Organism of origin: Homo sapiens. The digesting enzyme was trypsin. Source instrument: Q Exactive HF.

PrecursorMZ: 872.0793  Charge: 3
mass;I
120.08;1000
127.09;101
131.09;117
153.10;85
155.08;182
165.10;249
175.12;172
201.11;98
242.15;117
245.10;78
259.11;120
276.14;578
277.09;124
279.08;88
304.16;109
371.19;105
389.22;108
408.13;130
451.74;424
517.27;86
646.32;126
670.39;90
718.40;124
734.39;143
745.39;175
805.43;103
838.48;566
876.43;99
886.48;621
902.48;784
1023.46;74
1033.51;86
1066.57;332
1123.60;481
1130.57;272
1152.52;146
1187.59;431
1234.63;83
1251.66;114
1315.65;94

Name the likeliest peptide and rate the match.
FQLQEVMM[+15.9949]EFQGPMPAGM[+15.9949]LIER
Reliability: strong, 90%
Competing matches: FQLQEVM[+15.9949]MEFQGPMPAGM[+15.9949]LIER [very weak, 10%]

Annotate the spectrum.
120.08 → immonium F
902.48 → y8
276.14 → b2
838.48 → y8-CH4SO
1123.60 → y11-CH4SO
1187.59 → y11
451.74 → y8++
1066.57 → y10-CH4SO
1130.57 → y10
155.08 → internal GP
745.39 → b6
175.12 → y1
1152.52 → b9
734.39 → y6
408.13 → internal MM[+15.9949]E
646.32 → b5
277.09 → internal M[+15.9949]E
259.11 → b2-NH3
242.15 → internal QL
1251.66 → y12-CH4SO
304.16 → y2
389.22 → b3
371.19 → internal LQE
805.43 → y7
127.09 → internal GP-CO
876.43 → b7
1315.65 → y12
670.39 → y6-CH4SO
279.08 → internal MM[+15.9949]
1033.51 → y9
517.27 → b4
1023.46 → b8

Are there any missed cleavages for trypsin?
Zero.

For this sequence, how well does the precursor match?
That is an error of +2.3 ppm, since the calculated m/z is 872.0773.